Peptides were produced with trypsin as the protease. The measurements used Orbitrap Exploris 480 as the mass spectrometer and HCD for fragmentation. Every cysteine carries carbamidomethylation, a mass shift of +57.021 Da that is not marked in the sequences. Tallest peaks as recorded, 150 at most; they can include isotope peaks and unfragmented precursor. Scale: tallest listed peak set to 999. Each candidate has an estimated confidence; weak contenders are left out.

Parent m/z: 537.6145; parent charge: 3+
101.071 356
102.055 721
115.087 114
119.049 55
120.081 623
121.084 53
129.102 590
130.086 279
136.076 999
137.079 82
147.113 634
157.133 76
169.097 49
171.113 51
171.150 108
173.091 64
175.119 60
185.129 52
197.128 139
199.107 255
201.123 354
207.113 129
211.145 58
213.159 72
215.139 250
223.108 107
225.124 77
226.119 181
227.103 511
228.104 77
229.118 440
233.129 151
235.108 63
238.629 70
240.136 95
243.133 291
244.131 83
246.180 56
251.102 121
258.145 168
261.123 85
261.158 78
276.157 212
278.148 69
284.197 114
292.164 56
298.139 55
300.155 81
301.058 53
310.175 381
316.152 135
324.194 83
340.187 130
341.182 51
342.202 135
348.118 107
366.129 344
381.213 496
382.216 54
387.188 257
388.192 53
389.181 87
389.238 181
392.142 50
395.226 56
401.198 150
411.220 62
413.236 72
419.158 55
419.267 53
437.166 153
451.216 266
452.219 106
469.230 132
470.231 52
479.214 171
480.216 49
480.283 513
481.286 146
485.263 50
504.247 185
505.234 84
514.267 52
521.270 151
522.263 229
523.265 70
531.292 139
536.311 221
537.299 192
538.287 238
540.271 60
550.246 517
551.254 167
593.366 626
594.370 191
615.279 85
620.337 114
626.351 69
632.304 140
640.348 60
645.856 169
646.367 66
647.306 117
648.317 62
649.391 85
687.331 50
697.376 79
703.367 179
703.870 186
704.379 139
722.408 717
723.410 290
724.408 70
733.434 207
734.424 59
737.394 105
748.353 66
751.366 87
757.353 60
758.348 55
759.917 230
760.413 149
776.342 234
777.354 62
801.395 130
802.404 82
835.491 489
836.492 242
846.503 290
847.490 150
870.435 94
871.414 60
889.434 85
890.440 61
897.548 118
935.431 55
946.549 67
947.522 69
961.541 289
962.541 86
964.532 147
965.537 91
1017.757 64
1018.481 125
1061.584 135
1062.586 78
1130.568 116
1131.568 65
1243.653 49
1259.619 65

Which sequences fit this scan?
YSDIAPELEIVAYK
Probability correct: 99%

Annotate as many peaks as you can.
y_1+ 147.113, y_2+ 310.175, y_3+ 381.213, y_4+ 480.283, y_5+ 593.366, y_6+ 722.408, y_7+ 835.491, y_8+ 964.532, y_9+ 1061.584, y_9++ 531.292, b_2+ 251.102, b_3+ 366.129, b_4+ 479.214, b_5+ 550.246, b_6+ 647.306, b_7+ 776.342, b_8+ 889.434, b_9+ 1018.481, y_1-H2O+ 129.102, y_1-NH3+ 130.086, y_2-H2O+ 292.164, b_3-H2O+ 348.118, b_8-H2O+ 871.414, a_2+ 223.108, a_4+ 451.216, a_7+ 748.353, internal-IVA 284.197, internal-APE 298.139, internal-DIA 300.155, internal-SDI 316.152, internal-EIV-H2O 324.194, internal-PEL 340.187, internal-EIV 342.202, internal-SDIA 387.188, internal-EIVA 413.236, internal-PELE 469.230, internal-ELEI 485.263, immonium E 102.055, immonium Y 136.076, immonium Y M+1 137.079, y_3+ M+1 382.216, internal-SDIA M+1 388.192, a_4+ M+1 452.219, internal-PELE M+1 470.231, b_4+ M+1 480.216, y_4+ M+1 481.286, b_5+ M+1 551.254, y_5+ M+1 594.370, y_6+ M+1 723.410, y_6+ M+2 724.408, y_7+ M+1 836.492, b_8+ M+1 890.440, y_8+ M+1 965.537, y_9+ M+1 1062.586
Looks chimeric with: DKPYQLDDRLEQLFLEK (4+), giving y_2+ 276.157, b_3+ 341.182, y_3+ 389.238, b_4+ 504.247, b_5+ 632.304, y_5+ 649.391